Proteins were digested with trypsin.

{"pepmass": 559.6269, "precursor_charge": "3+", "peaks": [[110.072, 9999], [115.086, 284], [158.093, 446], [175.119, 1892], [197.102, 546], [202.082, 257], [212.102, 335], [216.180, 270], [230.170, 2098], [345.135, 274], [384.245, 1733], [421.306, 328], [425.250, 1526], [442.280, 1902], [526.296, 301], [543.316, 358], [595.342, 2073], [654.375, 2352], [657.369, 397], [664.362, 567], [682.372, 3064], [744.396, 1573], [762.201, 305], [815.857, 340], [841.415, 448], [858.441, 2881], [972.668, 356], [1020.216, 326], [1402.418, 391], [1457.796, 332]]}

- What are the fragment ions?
  175.119,y1 +R
442.280,y4 +PGI
657.369,y6 +NT
744.396,y7 +S
858.441,y8 +N
384.245,b2 +[TMT6plex]-PG
595.342,b4 +PN
682.372,b5 +S
158.093,y1-NH3
425.250,y4-NH3
526.296,y5-NH3
841.415,y8-NH3
664.362,b5-H2O
654.375,a5
202.082,internal NS
212.102,internal PN
110.072,imm H
230.170,whole tag

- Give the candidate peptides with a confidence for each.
  [TMT6plex]-PGPNSHNSNTPGIR
Confidence: very high

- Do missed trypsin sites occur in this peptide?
  Zero.

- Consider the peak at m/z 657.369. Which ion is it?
  You are looking at y6 at m/z 657.369, which corresponds to the last 6 residues (NTPGIR), charge 1+.

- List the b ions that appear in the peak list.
  b2, b4 and b5.

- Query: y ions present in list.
  y1, y4, y6, y7 and y8.